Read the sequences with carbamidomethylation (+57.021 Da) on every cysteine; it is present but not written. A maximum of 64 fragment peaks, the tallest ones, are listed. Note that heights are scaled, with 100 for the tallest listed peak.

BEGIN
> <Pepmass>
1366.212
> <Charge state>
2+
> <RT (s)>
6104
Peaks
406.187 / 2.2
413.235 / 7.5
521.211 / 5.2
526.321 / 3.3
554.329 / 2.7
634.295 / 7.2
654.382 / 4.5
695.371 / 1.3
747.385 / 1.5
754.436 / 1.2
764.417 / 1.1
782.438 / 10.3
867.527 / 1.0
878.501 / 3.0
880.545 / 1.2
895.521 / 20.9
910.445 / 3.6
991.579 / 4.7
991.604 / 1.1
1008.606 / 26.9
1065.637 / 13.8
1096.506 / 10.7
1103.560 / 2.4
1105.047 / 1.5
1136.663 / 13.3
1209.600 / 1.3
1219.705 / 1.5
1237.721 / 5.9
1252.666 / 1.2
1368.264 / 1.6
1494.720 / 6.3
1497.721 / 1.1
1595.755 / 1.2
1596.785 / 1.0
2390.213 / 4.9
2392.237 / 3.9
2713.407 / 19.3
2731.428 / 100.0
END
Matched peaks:
  406.187 y3
  521.211 y4
  634.295 y5
  747.385 y6
  910.445 y7
  1096.506 y9
  1209.600 y10
  1494.720 y13
  1595.755 y14
  1103.560 y20^2
  2390.213 y22
  413.235 b4
  526.321 b5
  654.382 b6
  782.438 b7
  895.521 b8
  1008.606 b9
  1065.637 b10
  1136.663 b11
  1237.721 b12
  764.417 b7-H2O
  878.501 b8-NH3
  991.579 b9-NH3
  1219.705 b12-H2O
  867.527 a8
  2731.428 precursor
Match: DILALQQLIGATPTSIGEYLIDCAR [weak, 50%]; DILALQQLIGATPTSIGEYLLDCAR [weak, 50%]
These differ only by I and L, which have the same mass.
Measured neutral mass: 2730.409 Da

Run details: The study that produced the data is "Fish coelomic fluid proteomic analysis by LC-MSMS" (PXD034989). Protease: trypsin. Spectra were acquired on timsTOF Pro.